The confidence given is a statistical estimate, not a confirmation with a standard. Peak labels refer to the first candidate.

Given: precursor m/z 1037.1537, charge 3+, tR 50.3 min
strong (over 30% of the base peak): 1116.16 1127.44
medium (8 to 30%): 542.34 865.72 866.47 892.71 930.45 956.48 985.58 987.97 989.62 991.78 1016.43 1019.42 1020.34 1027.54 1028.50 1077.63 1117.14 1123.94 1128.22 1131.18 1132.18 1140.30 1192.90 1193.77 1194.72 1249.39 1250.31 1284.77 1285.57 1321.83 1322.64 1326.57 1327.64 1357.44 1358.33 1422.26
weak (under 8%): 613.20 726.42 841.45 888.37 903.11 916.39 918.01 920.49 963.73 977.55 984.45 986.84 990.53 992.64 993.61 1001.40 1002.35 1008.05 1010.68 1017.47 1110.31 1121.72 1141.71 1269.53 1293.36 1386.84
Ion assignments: y4 (542.34), y5 (613.20), y6 (726.42), y7 (841.45), y8 (956.48), y9 (1027.54), y11 (1269.53), y12 (1326.57), y15(2+) (865.72), y22(2+) (1293.36), y23(2+) (1321.83), y24(2+) (1357.44), b9 (888.37), b16(2+) (892.71), b18(2+) (985.58), b20(2+) (1077.63), b24(2+) (1284.77), b26(2+) (1386.84), b22(2+) or y20(2+) (1192.90), b23(2+) or y21(2+) (1249.39), y12 M+1 (1327.64)
Proposed peptide: GPLEAGSLYEM(+15.99)DTKFQGELADDLAGFYR [very strong]
Elemental formula: C138H205N33O47S
Calculated monoisotopic mass: 3108.4386 Da
Precursor mass error: +0.2 ppm
Stretches of unproven order: G1-E4, S7-Y9, E10-T13, K14-Q16, G25-F26, Y27-R28

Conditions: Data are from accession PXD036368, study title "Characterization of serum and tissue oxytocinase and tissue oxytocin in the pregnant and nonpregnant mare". In terms of species, the sample is from Equus caballus. Proteolysis was carried out with trypsin. Analysis was carried out on Orbitrap Fusion. Low-resolution MS/MS; allow 0.5 m/z on fragment masses.